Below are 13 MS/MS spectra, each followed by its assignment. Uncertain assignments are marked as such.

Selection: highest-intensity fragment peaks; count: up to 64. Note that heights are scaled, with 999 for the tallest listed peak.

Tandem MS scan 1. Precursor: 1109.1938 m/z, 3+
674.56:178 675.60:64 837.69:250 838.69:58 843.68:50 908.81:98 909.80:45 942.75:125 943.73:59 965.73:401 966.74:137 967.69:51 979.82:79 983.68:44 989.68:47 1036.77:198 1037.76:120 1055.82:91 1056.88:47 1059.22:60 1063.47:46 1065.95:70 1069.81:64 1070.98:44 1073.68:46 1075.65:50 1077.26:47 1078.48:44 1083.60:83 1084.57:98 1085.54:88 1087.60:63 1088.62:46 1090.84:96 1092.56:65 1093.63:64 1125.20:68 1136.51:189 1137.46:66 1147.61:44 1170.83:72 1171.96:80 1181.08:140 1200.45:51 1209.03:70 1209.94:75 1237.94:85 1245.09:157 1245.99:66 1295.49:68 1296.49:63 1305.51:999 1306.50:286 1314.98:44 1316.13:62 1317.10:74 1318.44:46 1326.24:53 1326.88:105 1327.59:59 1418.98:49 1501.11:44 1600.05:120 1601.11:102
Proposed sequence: AEATDVANAVLDGSDAVMLSGETAAGAYPEMAVK picked at isotope +1 - highly likely
PTMs: none; Calculated monoisotopic mass: 3323.5537 Da; Cleavages seen: 12 of 33
Labelled peaks: y6 = 674.56; y7 = 837.69; y8 = 908.81; y9 = 965.73; y10 = 1036.77; b9 = 843.68; b10 = 942.75; b11 = 1055.82; b12 = 1170.83; b14 = 1314.98; b17 = 1600.05; b22++ = 1059.22; y11-NH3 = 1090.84; y6 13C = 675.60; y7 13C = 838.69; y8 13C = 909.80; b10 13C = 943.73; y9 13C = 966.74; b11 13C = 1056.88; b17 13C = 1601.11

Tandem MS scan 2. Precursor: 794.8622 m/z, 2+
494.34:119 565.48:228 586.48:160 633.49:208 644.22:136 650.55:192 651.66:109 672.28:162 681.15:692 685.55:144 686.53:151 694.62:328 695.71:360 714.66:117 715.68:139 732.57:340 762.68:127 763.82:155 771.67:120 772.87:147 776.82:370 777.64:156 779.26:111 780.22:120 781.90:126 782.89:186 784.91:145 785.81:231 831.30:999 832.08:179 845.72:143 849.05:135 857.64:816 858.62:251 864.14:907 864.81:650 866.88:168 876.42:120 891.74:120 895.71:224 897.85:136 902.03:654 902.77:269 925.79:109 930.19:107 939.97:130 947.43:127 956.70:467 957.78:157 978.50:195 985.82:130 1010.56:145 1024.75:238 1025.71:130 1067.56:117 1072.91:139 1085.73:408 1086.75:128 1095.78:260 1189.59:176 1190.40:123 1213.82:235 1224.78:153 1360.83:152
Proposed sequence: DIFQEVYEAEW(diox)K - highly likely
PTMs: dioxidation on W11; Calculated monoisotopic mass: 1587.7093 Da; Cleavages seen: 9 of 11
Labelled peaks: y3 = 494.34; y4 = 565.48; y5 = 694.62; y6 = 857.64; y7 = 956.70; y8 = 1085.73; y9 = 1213.82; y10 = 1360.83; y10++ = 681.15; b5 = 633.49; b6 = 732.57; b7 = 895.71; b8 = 1024.75; b9 = 1095.78; b10 = 1224.78; b6-H2O = 714.66; y6 13C = 858.62; y7 13C = 957.78; b8 13C = 1025.71; y8 13C = 1086.75

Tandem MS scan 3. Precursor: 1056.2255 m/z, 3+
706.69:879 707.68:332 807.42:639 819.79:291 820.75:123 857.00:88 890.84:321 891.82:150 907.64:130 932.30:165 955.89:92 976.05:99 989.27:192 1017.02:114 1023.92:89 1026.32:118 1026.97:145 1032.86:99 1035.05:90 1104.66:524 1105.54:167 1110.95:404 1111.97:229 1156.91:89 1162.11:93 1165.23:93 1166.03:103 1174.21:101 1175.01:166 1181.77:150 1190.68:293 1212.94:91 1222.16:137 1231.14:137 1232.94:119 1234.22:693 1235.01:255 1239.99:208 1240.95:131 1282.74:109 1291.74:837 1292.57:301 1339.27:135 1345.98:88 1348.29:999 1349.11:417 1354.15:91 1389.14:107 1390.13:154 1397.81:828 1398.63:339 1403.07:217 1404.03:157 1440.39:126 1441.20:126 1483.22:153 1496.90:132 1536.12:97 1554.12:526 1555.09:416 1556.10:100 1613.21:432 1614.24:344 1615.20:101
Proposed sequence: not identified

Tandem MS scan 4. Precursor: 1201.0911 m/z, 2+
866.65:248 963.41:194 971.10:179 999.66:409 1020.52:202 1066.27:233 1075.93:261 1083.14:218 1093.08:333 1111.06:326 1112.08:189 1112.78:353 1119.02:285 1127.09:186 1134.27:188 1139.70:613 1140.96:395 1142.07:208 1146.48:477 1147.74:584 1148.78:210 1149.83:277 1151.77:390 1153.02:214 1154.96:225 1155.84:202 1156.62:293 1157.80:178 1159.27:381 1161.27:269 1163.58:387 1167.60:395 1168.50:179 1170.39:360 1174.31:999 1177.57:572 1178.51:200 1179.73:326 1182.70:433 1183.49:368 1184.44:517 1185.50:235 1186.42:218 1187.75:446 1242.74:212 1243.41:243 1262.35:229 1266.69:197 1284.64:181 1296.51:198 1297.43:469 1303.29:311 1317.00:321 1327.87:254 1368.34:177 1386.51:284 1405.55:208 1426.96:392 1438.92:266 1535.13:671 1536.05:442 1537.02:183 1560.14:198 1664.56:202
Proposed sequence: unidentified

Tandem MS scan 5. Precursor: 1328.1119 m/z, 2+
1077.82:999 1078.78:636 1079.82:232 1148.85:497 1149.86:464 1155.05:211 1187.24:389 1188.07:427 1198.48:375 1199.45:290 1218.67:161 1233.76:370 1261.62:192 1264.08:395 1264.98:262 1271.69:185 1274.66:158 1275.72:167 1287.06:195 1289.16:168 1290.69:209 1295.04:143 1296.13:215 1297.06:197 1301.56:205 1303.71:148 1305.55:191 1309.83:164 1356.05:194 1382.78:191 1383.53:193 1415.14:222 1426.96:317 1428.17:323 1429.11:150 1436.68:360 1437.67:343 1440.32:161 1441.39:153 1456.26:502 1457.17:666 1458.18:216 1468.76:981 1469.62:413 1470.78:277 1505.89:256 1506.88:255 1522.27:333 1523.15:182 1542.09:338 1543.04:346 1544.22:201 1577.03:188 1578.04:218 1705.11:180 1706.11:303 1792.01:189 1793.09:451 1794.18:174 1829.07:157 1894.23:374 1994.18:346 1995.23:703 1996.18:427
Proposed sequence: TSGGPFITTSYDYDAPLDEFGMLR picked at isotope +2 - highly likely
PTMs: none; Calculated monoisotopic mass: 2652.2054 Da; Cleavages seen: 7 of 23
Labelled peaks: y9 = 1077.82; y10 = 1148.85; y12 = 1426.96; y13 = 1542.09; y14 = 1705.11; y15 = 1792.01; y17 = 1994.18; b14 = 1505.89; b15 = 1577.03; y9 13C = 1078.78; b14 13C = 1506.88; y13 13C = 1543.04; b15 13C = 1578.04

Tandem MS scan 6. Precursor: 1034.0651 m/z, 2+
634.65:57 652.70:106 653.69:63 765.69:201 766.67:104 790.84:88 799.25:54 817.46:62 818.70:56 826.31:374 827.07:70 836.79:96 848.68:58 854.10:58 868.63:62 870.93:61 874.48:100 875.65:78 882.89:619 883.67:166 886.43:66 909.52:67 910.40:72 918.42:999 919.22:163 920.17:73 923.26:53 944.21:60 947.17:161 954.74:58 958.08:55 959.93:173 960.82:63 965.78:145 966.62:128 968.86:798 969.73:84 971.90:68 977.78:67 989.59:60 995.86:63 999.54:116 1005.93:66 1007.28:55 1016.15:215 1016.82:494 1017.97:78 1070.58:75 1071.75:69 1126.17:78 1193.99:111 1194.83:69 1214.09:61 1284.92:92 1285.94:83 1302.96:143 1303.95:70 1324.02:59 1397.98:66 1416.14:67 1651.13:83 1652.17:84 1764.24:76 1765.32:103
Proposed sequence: AGSPLLIIAEDIEQEALATL - more likely than not
Labelled peaks: y8 = 874.48; y12 = 1302.96; y13 = 1416.14; b7 = 652.70; b8 = 765.69; b9 = 836.79; b10 = 965.78; b12 = 1193.99; b16 = 1651.13; b17 = 1764.24; y12-H2O = 1284.92; y13-H2O = 1397.98; b7-H2O = 634.65; b8 13C = 766.67; b12 13C = 1194.83; y12-H2O 13C = 1285.94; y12 13C = 1303.95; b16 13C = 1652.17; b17 13C = 1765.32

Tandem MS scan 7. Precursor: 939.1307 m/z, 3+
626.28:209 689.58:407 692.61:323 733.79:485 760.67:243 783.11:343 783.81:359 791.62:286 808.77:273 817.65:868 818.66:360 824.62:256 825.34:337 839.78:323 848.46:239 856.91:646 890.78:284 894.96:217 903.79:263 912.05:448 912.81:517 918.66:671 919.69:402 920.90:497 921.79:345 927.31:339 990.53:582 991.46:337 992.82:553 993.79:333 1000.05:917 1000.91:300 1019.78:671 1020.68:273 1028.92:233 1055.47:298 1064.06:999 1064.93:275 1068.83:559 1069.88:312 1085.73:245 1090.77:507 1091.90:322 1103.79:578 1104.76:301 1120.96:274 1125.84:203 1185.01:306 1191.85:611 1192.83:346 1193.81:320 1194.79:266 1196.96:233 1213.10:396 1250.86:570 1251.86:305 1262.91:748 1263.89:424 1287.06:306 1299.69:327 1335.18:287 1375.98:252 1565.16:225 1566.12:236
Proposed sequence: SGVFGQIFRPDN(deam)FVFGQTGAGNNWAK - more likely than not; or SGVFGQIFR(cit)PDNFVFGQTGAGNNWAK - less likely
Labelled peaks for the leading candidate: y7 = 760.67; y8 = 817.65; y9 = 918.66; y11 = 1103.79; y12 = 1250.86; y12++ = 626.28; y17++ = 912.81; y20++ = 1120.96; y21++ = 1185.01; y23++ = 1287.06; b9 = 992.82; b14 = 1566.12; b14++ = 783.81; b19++ = 1028.92; b24++ = 1299.69; b25++ = 1335.18; y11-H2O = 1085.73; y17-H2O++ = 903.79; y6 or b7 = 689.58; b20-H2O++ or y19-H2O++ = 1055.47; y19++ or b20++ = 1064.06; y8 13C = 818.66; y9 13C = 919.69; b9 13C = 993.79; y11 13C = 1104.76; y12 13C = 1251.86

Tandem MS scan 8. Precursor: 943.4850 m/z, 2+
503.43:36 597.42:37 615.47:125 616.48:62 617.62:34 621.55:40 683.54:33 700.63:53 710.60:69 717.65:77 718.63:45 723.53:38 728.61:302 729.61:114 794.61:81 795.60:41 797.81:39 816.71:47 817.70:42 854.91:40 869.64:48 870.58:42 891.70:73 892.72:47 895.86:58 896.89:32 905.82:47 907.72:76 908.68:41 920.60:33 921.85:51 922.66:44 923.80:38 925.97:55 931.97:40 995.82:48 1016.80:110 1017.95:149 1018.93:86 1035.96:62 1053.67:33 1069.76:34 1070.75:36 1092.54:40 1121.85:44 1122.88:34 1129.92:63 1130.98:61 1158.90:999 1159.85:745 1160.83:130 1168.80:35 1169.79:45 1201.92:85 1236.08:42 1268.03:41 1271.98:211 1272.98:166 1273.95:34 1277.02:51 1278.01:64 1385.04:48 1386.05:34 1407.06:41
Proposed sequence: unknown

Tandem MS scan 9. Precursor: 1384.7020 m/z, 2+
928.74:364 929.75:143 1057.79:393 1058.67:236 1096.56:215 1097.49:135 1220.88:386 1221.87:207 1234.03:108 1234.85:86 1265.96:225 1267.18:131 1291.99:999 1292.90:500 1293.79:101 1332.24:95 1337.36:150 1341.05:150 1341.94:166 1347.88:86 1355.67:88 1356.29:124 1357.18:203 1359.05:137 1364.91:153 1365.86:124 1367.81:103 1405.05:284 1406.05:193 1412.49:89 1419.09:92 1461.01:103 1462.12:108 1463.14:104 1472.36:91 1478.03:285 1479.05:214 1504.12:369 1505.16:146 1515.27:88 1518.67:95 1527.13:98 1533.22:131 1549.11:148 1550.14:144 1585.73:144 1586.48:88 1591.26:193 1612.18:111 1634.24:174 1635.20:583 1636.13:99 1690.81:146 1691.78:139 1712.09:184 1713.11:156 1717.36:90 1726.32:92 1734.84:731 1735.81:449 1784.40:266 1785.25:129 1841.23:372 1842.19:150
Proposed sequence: AFAEAISGW(kyn)DNVVIAYEPVWAIGTGK - less likely
Labelled peaks: y9 = 928.74; y10 = 1057.79; y11 = 1220.88; y12 = 1291.99; y13 = 1405.05; y14 = 1504.12; b12 = 1265.96; b13 = 1364.91; b14 = 1478.03; b15 = 1549.11; b16 = 1712.09; b17 = 1841.23; b13-NH3 = 1347.88; b14-NH3 = 1461.01; y9 13C = 929.75; y10 13C = 1058.67; y11 13C = 1221.87; y12 13C = 1292.90; b13 13C = 1365.86; y13 13C = 1406.05; b14-NH3 13C = 1462.12; b14 13C = 1479.05; y14 13C = 1505.16; b15 13C = 1550.14; b16 13C = 1713.11; b17 13C = 1842.19

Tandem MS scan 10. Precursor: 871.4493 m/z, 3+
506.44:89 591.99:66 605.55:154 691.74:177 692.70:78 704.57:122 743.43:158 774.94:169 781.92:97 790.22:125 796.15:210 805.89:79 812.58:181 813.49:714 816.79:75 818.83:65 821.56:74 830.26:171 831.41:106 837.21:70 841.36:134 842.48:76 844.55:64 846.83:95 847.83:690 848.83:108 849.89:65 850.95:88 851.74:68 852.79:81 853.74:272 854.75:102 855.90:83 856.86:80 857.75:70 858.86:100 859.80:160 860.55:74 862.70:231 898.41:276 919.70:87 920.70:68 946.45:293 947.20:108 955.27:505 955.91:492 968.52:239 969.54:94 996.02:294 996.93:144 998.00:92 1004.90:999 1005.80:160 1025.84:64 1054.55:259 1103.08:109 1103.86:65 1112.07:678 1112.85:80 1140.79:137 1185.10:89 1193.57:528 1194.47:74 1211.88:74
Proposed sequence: NLYDVVNTPGVTADVSHIDASAVVR - highly likely
PTMs: none; Calculated monoisotopic mass: 2611.3242 Da; Cleavages seen: 8 of 24; Protein match: Malate dehydrogenase (MDH1-1, D8RHW2); Cleavage: one end was not made by the enzyme
Labelled peaks: y8 = 830.26; y10 = 1054.55; y17++ = 847.83; y18++ = 898.41; y19++ = 955.27; y20++ = 1004.90; y22++ = 1112.07; y23++ = 1193.57; y8 13C = 831.41

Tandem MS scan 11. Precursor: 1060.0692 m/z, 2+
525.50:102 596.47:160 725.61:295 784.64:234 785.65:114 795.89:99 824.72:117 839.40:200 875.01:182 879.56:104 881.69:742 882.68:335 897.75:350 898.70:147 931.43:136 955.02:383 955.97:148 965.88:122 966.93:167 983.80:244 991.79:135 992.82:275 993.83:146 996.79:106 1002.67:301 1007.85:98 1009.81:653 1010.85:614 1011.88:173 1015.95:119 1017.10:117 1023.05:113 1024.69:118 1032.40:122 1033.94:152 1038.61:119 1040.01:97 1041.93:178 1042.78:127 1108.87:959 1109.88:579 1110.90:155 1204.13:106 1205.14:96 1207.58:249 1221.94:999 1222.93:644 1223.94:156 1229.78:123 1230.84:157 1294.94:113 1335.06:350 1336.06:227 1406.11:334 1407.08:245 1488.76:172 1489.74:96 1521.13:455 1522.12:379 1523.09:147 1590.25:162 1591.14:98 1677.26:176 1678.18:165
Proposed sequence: DAALAGVDAIIVQGVEAGGHVR picked at isotope +1 - highly likely
PTMs: none; Calculated monoisotopic mass: 2117.1229 Da; Cleavages seen: 14 of 21
Labelled peaks: y5 = 525.50; y6 = 596.47; y7 = 725.61; y8 = 824.72; y9 = 881.69; y10 = 1009.81; y11 = 1108.87; y12 = 1221.94; y13 = 1335.06; y14 = 1406.11; y15 = 1521.13; y17 = 1677.26; y17++ = 839.40; y19++ = 931.43; y20++ = 966.93; b9 = 784.64; b10 = 897.75; b14 = 1294.94; y10-H2O = 991.79; b11-H2O = 992.82; b9 13C = 785.65; y9 13C = 882.68; b10 13C = 898.70; b11-H2O 13C = 993.83; y12 13C = 1222.93; y13 13C = 1336.06; y14 13C = 1407.08; y15 13C = 1522.12; y17 13C = 1678.18

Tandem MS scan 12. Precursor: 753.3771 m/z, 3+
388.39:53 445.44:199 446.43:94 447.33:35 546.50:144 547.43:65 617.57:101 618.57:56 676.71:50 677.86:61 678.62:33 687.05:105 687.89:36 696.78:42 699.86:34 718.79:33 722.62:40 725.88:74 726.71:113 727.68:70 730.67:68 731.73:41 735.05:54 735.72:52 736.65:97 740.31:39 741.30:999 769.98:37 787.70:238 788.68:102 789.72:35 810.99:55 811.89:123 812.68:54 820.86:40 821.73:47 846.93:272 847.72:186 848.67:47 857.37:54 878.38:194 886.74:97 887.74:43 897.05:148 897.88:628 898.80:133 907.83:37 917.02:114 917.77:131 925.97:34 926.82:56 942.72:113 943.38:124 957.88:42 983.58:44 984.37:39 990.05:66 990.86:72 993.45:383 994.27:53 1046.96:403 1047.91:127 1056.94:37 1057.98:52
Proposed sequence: unidentified

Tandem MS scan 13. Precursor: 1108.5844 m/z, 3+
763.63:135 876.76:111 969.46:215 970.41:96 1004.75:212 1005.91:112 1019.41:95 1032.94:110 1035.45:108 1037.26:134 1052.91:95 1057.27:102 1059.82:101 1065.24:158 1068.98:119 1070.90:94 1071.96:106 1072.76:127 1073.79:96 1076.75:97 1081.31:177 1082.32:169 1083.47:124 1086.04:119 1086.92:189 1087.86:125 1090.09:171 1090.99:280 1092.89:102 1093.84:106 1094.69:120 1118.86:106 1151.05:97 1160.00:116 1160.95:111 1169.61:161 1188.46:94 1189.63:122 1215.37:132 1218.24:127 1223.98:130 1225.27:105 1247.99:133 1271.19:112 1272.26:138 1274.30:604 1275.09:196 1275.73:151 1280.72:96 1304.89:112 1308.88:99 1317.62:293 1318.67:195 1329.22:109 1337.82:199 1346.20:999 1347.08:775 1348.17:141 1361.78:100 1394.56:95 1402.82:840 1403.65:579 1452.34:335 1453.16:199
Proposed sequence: no confident match

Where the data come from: Species: Selaginella moellendorffii. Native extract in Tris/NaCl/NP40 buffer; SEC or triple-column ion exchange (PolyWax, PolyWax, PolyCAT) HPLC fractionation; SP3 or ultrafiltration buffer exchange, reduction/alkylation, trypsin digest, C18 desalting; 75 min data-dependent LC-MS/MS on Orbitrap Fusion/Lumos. Digested with trypsin. Data were collected on Orbitrap Fusion Lumos. Fragments were measured at unit resolution, so match them within 0.5 m/z.